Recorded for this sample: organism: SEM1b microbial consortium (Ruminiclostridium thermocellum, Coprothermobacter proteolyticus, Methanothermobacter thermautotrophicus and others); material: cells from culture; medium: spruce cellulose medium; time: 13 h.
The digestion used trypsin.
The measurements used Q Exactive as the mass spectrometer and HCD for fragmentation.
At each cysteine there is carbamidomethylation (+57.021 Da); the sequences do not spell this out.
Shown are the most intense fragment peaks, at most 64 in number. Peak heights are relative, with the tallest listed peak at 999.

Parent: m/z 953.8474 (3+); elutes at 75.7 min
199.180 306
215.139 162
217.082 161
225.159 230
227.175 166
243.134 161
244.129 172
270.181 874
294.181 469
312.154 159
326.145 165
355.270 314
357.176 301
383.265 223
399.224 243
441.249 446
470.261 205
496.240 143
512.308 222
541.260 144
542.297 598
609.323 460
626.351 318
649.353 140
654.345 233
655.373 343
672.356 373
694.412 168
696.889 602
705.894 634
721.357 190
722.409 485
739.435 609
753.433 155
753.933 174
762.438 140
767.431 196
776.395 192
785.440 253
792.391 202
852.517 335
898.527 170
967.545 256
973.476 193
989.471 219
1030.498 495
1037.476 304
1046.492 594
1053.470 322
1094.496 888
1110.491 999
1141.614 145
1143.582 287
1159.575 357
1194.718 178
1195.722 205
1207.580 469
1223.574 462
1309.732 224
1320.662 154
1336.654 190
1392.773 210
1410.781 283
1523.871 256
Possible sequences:
1. IGVIENLIDKVDTLIIGGGM(+31.99)AYTFFK - 85%
2. something else - 15%
Modifications: dioxidation on M20; Monoisotopic mass: 2858.5140 Da; Bond coverage: 18 of 25; Protein: Phosphoglycerate kinase (pgk, A3DBQ0); Protein's organism: Acetivibrio thermocellus; Measured neutral mass: 2858.520 Da
Annotated peaks:
199.180 306 int LI-CO
215.139 162 int TL
217.082 161 int DT
225.159 230 unknown
227.175 166 int LI
243.134 161 int IE
244.129 172 int DK
270.181 874 b3+
294.181 469 y2+
312.154 159 unknown
326.145 165 unknown
355.270 314 a4+
357.176 301 int IEN
383.265 223 b4+
399.224 243 int GVIE
441.249 446 y3+
470.261 205 int IENL
496.240 143 unknown
512.308 222 b5+
541.260 144 unknown
542.297 598 y4+
609.323 460 b6-NH3+
626.351 318 b6+
649.353 140 unknown
654.345 233 unknown
655.373 343 b12++
672.356 373 unknown
694.412 168 unknown
696.889 602 b13-H2O++
705.894 634 b13++
721.357 190 unknown
722.409 485 b7-NH3+
739.435 609 b7+
753.433 155 b14-H2O++
753.933 174 b14-H2O++ M+1
762.438 140 b14++
767.431 196 unknown
776.395 192 y6+
785.440 253 unknown
792.391 202 unknown
852.517 335 b8+
898.527 170 unknown
967.545 256 b9+
973.476 193 unknown
989.471 219 unknown
1030.498 495 unknown
1037.476 304 unknown
1046.492 594 unknown
1053.470 322 y9+
1094.496 888 unknown
1110.491 999 y10+
1141.614 145 unknown
1143.582 287 unknown
1159.575 357 unknown
1194.718 178 b11+
1195.722 205 b11+ M+1
1207.580 469 unknown
1223.574 462 y11+
1309.732 224 b12+
1320.662 154 unknown
1336.654 190 y12+
1392.773 210 b13-H2O+
1410.781 283 b13+
1523.871 256 b14+